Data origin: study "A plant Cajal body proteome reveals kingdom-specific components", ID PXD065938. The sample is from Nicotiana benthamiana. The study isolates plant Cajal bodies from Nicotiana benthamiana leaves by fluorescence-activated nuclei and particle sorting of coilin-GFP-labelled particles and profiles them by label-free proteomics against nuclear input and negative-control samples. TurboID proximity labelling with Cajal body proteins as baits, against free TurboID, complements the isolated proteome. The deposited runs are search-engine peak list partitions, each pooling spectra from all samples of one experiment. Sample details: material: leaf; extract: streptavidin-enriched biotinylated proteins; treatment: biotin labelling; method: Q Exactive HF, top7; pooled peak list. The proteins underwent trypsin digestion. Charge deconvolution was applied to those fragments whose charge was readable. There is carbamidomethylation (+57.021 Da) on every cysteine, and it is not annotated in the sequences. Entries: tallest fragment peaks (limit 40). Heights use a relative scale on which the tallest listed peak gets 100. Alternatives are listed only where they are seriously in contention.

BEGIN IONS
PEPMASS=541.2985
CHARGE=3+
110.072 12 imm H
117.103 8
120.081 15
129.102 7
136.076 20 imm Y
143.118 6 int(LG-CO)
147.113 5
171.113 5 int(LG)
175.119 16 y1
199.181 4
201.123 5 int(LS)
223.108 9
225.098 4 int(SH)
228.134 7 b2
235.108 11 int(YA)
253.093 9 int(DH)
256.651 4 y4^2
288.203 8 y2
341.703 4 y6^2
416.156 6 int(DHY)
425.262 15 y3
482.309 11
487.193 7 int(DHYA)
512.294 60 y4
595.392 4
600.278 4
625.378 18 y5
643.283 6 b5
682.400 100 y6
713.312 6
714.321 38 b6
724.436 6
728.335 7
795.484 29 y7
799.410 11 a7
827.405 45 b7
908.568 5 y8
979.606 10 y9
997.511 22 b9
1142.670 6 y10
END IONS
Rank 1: VQDHYALLGLSHLR
Probability correct: 99%
Mods: none
Chemical formula: C73H116N22O20
Monoisotopic mass: 1620.8736 Da
Share of listed intensity explained: 85%
Bonds covered: 11 of 13
Measured neutral mass: 1620.874 Da